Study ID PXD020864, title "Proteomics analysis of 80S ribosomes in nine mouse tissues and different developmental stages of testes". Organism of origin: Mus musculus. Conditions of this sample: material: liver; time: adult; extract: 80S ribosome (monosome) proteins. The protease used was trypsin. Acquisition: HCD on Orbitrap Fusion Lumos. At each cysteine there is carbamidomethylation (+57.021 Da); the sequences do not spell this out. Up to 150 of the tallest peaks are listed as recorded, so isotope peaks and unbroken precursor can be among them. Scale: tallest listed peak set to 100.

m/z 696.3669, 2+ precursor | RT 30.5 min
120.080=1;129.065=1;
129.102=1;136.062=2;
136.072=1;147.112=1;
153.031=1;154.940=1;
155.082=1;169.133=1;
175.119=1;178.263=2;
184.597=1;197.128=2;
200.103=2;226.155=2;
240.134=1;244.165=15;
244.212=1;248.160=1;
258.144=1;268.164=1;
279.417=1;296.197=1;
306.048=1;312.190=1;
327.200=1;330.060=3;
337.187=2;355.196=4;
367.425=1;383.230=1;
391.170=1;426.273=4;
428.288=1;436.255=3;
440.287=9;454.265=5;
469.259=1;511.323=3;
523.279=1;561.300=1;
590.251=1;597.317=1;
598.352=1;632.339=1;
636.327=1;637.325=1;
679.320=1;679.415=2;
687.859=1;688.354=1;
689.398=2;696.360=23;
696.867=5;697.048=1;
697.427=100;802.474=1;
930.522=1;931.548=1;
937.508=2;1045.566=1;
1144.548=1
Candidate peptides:
1. AGAFDQLKQNATK - 90%
Calculated mass: 1390.7205 Da
Precursor error: -0.9 ppm
Share of listed intensity explained: 6%
Measured neutral mass: 1390.719 Da
Residues whose order the peaks leave open: A1-G2, Q9-A11
Interpreted peaks: y1 = 147.11 | y2 = 248.16 | y5 = 561.30 | y6 = 689.40 | y7 = 802.47 | y8 = 930.52 | y9 = 1045.57 | y9^2+ = 523.28 | y11^2+ = 632.34 | b2 = 129.07 | b3 = 200.10 | b6 = 590.25 | y1-H2O = 129.10 | precursor-NH3^2+ = 687.86 | Imm-F = 120.08